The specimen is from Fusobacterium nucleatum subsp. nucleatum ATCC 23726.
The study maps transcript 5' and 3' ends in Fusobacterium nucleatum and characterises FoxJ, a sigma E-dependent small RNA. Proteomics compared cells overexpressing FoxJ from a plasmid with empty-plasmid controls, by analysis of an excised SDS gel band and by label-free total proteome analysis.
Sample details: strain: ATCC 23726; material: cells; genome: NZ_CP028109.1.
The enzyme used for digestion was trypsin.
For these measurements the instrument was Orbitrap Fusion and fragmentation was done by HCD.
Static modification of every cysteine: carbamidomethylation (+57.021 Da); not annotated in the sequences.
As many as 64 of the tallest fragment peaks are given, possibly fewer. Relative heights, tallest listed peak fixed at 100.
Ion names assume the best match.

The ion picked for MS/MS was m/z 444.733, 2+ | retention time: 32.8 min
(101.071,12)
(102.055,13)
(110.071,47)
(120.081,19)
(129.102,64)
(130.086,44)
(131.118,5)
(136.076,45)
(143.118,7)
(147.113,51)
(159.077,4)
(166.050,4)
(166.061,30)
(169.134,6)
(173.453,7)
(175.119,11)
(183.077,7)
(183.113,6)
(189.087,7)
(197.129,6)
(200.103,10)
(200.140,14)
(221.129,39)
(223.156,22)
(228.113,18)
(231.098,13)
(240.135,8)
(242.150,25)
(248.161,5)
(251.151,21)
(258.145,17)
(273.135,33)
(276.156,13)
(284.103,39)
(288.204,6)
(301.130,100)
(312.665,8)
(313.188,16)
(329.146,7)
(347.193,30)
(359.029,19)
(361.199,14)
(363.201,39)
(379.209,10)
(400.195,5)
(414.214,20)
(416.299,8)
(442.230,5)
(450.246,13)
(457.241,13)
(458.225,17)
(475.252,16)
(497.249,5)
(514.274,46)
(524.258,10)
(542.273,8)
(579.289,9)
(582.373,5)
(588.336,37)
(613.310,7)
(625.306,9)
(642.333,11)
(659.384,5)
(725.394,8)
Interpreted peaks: {"immonium Q": 101.071, "immonium E": 102.055, "immonium H": 110.071, "y1-H2O": 129.102, "y1-NH3": 130.086, "immonium Y": 136.076, "y1": 147.113, "int QA": 200.103, "int HI-CO": 223.156, "int IQ": 242.150, "int HI": 251.151, "y2-H2O": 258.145, "a2": 273.135, "y2": 276.156, "b2": 301.130, "int IQA": 313.188, "int QAE": 329.146, "y3": 347.193, "y6²⁺": 363.201, "int HIQ": 379.209, "b3": 414.214, "int IQAE": 442.230, "int HIQA": 450.246, "y4-H2O": 457.241, "y4-NH3": 458.225, "y4": 475.252, "a4": 514.274, "b4-H2O": 524.258, "b4": 542.273, "y5": 588.336, "b5": 613.310, "y6": 725.394}
Leading candidate: YHIQAEK (secure, 99%)
PTMs: none
Molecular formula: C40H61N11O12
Cleavages seen: 6 of 6
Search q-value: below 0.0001
Source protein: Creatinase (HMPREF0397_1178, D5RD93)
Residues: 70-76
Protein's organism: Fusobacterium nucleatum